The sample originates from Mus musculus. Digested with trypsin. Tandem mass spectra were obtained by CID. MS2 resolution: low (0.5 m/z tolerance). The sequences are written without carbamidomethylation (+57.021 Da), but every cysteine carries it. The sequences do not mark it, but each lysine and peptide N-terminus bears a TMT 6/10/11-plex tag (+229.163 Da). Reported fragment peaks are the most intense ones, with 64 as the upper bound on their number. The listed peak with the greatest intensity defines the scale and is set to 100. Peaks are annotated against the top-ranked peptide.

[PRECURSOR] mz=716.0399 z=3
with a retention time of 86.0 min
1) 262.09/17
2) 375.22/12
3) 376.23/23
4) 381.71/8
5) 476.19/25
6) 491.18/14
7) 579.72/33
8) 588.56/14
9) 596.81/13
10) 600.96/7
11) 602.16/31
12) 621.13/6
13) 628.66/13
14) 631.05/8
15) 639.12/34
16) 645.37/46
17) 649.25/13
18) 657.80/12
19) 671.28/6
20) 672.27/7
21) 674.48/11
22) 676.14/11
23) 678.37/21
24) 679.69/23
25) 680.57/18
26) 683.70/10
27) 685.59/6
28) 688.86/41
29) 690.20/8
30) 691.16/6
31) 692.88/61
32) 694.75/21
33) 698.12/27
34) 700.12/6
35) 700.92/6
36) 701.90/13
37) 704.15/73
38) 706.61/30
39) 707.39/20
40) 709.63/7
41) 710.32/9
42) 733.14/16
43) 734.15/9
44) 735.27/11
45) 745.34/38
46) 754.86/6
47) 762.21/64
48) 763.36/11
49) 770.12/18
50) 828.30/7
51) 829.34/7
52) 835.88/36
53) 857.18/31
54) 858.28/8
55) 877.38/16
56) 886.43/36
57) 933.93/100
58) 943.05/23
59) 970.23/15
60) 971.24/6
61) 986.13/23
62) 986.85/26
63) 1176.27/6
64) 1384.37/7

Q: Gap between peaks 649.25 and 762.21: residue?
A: Peak-to-peak difference 112.96; matches leucine or isoleucine (L/I), residue mass 113.08.

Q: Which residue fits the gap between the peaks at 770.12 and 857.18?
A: The spacing of 87.06 matches serine (S), whose residue mass is 87.03.

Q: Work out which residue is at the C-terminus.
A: R = arginine.

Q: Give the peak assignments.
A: y2 (262.09) | y4 (476.19) | y5 (639.12) | y6 (770.12) | y7 (857.18) | y8 (970.23) | y10^2+ (600.96) | y12 (1384.37) | y12^2+ (692.88) | b4 (649.25) | b5 (762.21) | b5^2+ (381.71) | b9^2+ (588.56) | b10^2+ (645.37) | b11^2+ (688.86) | b13^2+ (835.88) | b14^2+ (886.43) | b15^2+ (943.05) | b16^2+ (986.85) | y12-18^2+ (683.70) | b9-18^2+ (579.72) | b11-18^2+ (679.69) | b12-18^2+ (745.34) | b14-18^2+ (877.38) | b15-18^2+ (933.93) | b5 isotope (763.36) | y7 isotope (858.28) | y8 isotope (971.24)

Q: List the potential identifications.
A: GFNTLPSTEISMYTLSR (confident, 99%)